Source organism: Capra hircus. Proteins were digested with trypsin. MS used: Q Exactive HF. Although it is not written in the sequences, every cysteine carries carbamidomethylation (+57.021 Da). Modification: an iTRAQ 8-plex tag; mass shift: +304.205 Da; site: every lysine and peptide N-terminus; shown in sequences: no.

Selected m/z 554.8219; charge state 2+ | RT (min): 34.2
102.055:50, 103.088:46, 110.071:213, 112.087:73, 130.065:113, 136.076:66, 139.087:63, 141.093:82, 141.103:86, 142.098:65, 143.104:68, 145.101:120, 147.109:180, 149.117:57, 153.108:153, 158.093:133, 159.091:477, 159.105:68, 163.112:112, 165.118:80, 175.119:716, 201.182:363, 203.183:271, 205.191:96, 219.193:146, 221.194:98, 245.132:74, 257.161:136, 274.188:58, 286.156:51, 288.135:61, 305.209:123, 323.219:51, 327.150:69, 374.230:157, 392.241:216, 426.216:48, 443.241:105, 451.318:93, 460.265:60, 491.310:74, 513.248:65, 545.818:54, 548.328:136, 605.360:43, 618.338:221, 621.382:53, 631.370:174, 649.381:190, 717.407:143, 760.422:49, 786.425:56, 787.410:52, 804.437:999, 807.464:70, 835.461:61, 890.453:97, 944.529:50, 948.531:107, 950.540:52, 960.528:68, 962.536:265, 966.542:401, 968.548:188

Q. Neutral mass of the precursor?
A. Result 1107.629 Da; calc: (m/z − 1.00728) × 2.

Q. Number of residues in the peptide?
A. Peptide length = 7 residues.

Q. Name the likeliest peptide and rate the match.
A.
- SVGTWVR, 99%

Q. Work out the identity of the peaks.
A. y1 175.119 | y2 274.188 | y3 460.265 | y5 618.338 | y6 717.407 | b1 392.241 | b2 491.310 | b3 548.328 | b4 649.381 | b5 835.461 | y1-NH3 158.093 | y2-NH3 257.161 | y3-NH3 443.241 | b4-H2O 631.370 | a4 621.382 | a5 807.464 | precursor-H2O++ 545.818 | Imm-R-NH3 112.087 | Imm-W 159.091

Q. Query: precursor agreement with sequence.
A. Calculation gives m/z 554.8245, hence an error of -4.6 ppm.

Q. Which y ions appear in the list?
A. y1, y2, y3, y5 and y6.

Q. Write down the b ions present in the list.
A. b1, b2, b3, b4 and b5.

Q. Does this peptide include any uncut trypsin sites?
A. Zero.